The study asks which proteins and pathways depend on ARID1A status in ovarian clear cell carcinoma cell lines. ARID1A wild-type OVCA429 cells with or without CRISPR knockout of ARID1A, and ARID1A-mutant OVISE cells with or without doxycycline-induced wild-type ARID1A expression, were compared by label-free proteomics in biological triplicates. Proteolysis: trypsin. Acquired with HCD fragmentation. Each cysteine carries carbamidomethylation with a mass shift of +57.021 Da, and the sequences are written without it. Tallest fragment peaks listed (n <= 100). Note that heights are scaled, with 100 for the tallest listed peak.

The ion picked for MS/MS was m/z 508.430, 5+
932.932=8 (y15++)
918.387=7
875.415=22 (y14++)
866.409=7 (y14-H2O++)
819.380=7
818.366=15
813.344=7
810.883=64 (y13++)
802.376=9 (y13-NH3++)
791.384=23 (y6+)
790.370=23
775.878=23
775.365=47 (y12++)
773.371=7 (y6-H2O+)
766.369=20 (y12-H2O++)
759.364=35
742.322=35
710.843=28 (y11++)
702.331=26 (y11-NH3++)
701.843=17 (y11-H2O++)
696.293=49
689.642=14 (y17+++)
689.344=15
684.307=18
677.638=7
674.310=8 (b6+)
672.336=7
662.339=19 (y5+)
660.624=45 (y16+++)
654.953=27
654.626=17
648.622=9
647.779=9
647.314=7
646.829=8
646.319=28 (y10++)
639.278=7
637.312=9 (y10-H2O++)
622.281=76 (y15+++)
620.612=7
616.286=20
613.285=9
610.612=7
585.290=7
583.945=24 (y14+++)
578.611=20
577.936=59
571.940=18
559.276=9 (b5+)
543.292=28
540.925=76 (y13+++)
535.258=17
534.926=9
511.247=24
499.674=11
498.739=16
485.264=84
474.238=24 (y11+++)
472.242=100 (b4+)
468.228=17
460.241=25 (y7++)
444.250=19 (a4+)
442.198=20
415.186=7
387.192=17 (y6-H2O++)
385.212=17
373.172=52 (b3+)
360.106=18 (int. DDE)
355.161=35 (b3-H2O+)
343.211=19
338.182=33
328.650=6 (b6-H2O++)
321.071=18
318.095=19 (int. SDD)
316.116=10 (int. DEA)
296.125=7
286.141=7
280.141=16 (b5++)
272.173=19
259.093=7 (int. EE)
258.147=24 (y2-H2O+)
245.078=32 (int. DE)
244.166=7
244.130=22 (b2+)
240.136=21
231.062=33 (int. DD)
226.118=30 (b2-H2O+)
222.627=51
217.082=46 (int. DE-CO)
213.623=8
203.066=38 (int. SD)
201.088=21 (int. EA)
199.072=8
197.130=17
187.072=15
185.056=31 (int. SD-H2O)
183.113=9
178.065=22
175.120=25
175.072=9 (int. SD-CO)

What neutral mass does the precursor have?
Evaluating 5 × (m/z − 1.00728) gives 2537.114 Da.

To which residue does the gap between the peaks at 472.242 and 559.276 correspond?
A difference of 87.034 is observed; it matches serine (S), residue mass 87.032.

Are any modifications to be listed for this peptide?
No, none.

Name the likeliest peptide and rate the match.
{"DKEVSDDEAEEKEDKEEEKEK": "99%"}

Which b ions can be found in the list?
b2, b3, b4, b5 and b6.

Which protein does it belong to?
Heat shock protein HSP 90-alpha (HSP90AA1, P07900), residues 227 to 247.

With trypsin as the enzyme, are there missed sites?
No cut occurred after K2, K12, K15 and K19, so the count is 4.